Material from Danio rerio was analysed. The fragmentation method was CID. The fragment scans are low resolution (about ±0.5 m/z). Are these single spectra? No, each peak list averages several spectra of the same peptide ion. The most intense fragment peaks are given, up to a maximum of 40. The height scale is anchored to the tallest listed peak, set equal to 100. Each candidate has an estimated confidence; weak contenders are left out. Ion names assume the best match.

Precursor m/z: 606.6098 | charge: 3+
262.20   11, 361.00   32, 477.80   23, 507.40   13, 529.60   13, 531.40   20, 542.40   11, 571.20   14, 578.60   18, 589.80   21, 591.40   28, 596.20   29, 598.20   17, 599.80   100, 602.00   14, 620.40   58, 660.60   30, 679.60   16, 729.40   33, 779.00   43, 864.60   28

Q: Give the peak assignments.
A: 262.20 is y2+, 361.00 is y3+, 477.80 is y8++, 507.40 is b4+, 531.40 is y5+, 542.40 is y9++, 599.80 is y10++, 620.40 is b5+, 660.60 is y6+, 729.40 is b12++, 779.00 is b13++, 864.60 is b7+

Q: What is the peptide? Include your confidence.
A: YDDLIDEFM(+15.99)EAVVDK (prob. 0.99)

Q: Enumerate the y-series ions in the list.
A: y2, y3, y5, y6, y8, y9 and y10.

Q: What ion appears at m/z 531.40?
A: The signal at m/z 531.40 is annotated y5+: the last 5 residues (AVVDK), charge 1+.

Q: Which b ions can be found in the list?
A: b4, b5, b7, b12 and b13.